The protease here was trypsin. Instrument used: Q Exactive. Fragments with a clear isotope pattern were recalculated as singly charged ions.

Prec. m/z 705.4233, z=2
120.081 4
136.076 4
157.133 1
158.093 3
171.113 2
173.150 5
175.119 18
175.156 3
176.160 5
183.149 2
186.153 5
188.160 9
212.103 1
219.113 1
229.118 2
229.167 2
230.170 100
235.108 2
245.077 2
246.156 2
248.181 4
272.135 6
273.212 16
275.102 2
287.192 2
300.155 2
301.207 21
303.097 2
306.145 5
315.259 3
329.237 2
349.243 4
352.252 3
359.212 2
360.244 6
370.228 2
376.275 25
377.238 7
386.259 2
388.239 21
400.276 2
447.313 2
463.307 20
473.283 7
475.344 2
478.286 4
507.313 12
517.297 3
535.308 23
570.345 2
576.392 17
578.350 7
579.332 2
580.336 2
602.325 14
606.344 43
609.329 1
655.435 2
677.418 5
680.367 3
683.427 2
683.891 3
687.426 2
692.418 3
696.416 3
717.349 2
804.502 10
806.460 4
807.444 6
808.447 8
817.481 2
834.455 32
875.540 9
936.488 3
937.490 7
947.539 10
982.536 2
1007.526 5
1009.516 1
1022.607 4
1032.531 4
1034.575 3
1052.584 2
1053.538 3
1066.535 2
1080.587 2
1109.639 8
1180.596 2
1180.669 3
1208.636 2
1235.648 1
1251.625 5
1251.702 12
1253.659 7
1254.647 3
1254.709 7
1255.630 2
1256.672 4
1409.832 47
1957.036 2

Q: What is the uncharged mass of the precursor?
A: Using (m/z − 1.00728) × 2, the mass is 1408.832 Da.

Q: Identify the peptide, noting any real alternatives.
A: (+229.16)-ASFAVELSK(+229.16)
Conf.: near certain
Lower-ranked matches: none close

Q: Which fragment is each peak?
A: imm(F) = 120.08 | int AV = 171.11 | int FA = 219.11 | int VE = 229.12 | tag ion = 230.17 | int SF = 235.11 | a1 = 273.21 | int AVE = 300.16 | b1 = 301.21 | int SFA = 306.15 | a2 = 360.24 | b2-H2O = 370.23 | y1 = 376.28 | b2 = 388.24 | y2 = 463.31 | a3 = 507.31 | b3-H2O = 517.30 | b3 = 535.31 | y3 = 576.39 | a4 = 578.35 | b4 = 606.34 | y4-H2O = 687.43 | prec-H2O(2+) = 696.42 | y5 = 804.50 | a6 = 806.46 | b6 = 834.46 | y6 = 875.54 | b7 = 947.54 | y7 = 1022.61 | b8 = 1034.58 | y8 = 1109.64 | prec = 1409.83

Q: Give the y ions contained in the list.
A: y1, y2, y3, y5, y6, y7 and y8.

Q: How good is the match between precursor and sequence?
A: Against the calculated m/z of 705.4239, the error is -0.8 ppm.

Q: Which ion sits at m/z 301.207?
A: The ion b1 accounts for m/z 301.207: the first residue (A), charge 1+.